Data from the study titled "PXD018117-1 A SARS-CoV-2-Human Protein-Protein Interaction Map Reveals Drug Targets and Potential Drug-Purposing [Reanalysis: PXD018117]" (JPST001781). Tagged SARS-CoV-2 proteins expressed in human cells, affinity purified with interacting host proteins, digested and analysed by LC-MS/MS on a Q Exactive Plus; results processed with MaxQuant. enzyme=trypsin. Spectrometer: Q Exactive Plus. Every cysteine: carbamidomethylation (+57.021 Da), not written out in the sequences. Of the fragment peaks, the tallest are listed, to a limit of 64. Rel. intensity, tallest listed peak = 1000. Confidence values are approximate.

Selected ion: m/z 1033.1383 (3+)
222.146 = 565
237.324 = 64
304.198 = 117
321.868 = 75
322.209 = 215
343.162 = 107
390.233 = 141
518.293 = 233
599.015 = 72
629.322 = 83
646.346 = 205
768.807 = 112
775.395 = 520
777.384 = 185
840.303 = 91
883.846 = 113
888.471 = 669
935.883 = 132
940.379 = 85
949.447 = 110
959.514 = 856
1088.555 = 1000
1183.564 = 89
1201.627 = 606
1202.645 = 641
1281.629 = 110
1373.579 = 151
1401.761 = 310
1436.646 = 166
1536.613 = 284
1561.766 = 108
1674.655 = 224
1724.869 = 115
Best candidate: LNDACCGTAHSSVYCSILEALEQGASGVK (90%)
Mods: only the fixed ones | Calculated mass: 3096.3951 Da | Error: -0.6 ppm | Matched intensity: 68% | Bonds covered: 12 of 28 | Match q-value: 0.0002 | Residues the ladder does not order: L1-D3, A4-V13, S16-I17, G24-A25, S26-K29
Labelled peaks: b_3 at 343.162; y_4 at 390.233; y_6 at 518.293; y_7-17 at 629.322; y_7 at 646.346; b_14^2 at 768.807; y_8 at 775.395; b_15-17^2 at 840.303; b_16-17^2 at 883.846; y_9 at 888.471; b_17-17^2 at 940.379; y_10 at 959.514; y_11 at 1088.555; y_12 at 1201.627; b_13 at 1373.579; y_14 at 1401.761; b_14 at 1536.613; y_15 at 1561.766; y_16 at 1724.869